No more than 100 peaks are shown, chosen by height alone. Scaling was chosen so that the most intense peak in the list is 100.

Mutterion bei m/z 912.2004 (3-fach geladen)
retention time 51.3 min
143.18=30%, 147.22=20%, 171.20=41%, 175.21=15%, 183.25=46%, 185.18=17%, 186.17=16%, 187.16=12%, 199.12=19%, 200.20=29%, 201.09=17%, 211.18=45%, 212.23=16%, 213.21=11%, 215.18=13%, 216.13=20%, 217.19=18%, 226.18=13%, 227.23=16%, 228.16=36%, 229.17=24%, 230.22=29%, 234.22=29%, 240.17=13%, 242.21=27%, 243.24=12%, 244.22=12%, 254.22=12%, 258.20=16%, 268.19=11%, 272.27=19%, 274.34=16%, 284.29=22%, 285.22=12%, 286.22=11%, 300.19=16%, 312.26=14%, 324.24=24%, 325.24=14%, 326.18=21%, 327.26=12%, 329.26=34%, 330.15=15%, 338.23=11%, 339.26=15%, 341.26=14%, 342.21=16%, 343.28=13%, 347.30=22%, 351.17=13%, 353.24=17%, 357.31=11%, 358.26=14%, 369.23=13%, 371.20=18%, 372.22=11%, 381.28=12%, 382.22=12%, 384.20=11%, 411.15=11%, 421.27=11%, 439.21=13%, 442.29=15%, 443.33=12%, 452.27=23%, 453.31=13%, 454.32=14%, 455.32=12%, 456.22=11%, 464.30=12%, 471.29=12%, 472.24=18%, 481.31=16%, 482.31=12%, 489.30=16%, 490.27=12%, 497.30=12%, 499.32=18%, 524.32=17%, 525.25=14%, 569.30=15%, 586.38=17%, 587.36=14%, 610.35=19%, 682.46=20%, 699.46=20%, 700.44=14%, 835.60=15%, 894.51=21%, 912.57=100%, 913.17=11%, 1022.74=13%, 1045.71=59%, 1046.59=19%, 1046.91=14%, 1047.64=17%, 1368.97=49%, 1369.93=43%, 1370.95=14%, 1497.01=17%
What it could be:
- GILNTQGLAQELKPLLPLFNNIISK, 0.99
Modifications: none; Molecular formula: C126H212N32O35; Precursor error: +0.0 ppm; Bond coverage: 11 of 24; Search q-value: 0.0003; Organism: Apis mellifera; Stretches of unproven order: G1-I2, N4-T5, Q6-L12, P14-L16, F19-I22
Peak assignments: 143.18 a2, 147.22 y1, 171.20 b2, 234.22 y2, 284.29 b3, 347.30 y3, 381.28 b4-NH3, 481.31 b5-H2O, 499.32 b5, 835.60 y7, 894.51 b17++, 1045.71 y9, 1046.59 y9 13C, 1368.97 y12, 1369.93 y12 13C, 1497.01 y13

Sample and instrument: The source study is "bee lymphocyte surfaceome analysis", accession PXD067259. In terms of species, the sample is from Apis mellifera. The proteins were cleaved with trypsin. Which instrument and fragmentation? Orbitrap Exploris 240 and HCD. Fragment tolerance: 0.5 m/z.